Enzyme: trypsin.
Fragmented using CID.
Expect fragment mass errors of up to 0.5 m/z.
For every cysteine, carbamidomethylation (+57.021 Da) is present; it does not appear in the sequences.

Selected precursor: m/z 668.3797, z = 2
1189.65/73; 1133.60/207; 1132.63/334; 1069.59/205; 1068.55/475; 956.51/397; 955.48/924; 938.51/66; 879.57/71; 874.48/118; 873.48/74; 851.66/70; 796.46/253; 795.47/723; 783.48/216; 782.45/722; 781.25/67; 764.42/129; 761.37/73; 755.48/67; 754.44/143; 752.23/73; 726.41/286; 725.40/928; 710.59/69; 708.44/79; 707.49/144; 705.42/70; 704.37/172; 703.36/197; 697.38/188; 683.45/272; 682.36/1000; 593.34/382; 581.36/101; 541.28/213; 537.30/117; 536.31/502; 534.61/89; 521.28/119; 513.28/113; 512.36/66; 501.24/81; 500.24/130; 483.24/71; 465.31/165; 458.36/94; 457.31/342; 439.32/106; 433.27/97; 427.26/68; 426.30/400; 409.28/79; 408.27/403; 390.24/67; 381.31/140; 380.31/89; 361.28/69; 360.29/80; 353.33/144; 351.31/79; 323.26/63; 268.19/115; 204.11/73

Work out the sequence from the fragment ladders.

The precursor m/z of 668.3797 at charge 2+ translates to a neutral mass of 1334.745 Da.

y ladder as read from the C-terminus, with water plus a proton (19.018) as the base:
y2 204.11: +185.09 = tentatively A + N, or G + K/Q, order unknown
y? 360.29: +156.18 = tentatively R, or G + V, order unknown
y? 457.31: +97.02 = P
y? 682.36: +225.05 = tentatively K/Q + P, order unknown
y? 795.47: +113.11 = L/I
y? 955.48: +160.01 = C(+57.02)
y? 1068.55: +113.07 = L/I
Delta (MH+ - last y): 267.20 = a stretch of undetermined residues

The b ladder begins at 1.007 (a proton) and is read from the N-terminus:
b? 268.19: +267.18 = a stretch of undetermined residues
b? 381.31: +113.12 = L/I
b? 541.28: +159.97 = C(+57.02)
b? 725.40: +184.12 = tentatively A + L/I, or P + S, order unknown
b? 782.45: +57.05 = G
b? 879.57: +97.12 = P
b? 1132.63: +253.06 = tentatively P + R, order unknown
b? 1189.65: +57.02 = G
Delta (MH+ - H2O - last b): 128.09 = K/Q

Given the precursor mass, the b ion at 725.40 and the y ion at 682.36 break bonds that are 71.00 apart: A

The steps fix <267.18>LCLAGPP<156.18>G(K/Q), where a mass stands for residues that they leave open. Any L could be I.

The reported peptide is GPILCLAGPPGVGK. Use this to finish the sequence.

267.18 Da is GPI, whose residues add up to 267.158.
156.18 Da is GV, whose residues add up to 156.090.
Peptide mass: 1334.738 Da (calculated).

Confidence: good, 90%
Marked peaks:
ion	m/z
y2	204.11
b3	268.19
a4	353.33
y4	360.29
b4	381.31
y5-18	439.32
y5	457.31
y5 M+1	458.36
a5	513.28
y6-18	536.31
b5	541.28
y8	682.36
y8 M+1	683.45
a7	697.38
b7	725.40
b7 M+1	726.41
a8	754.44
b8-18	764.42
b8	782.45
b8 M+1	783.48
y9	795.47
y9 M+1	796.46
b9	879.57
y10-17	938.51
y10	955.48
y10 M+1	956.51
y11	1068.55
y11 M+1	1069.59
b12	1132.63
b12 M+1	1133.60
b13	1189.65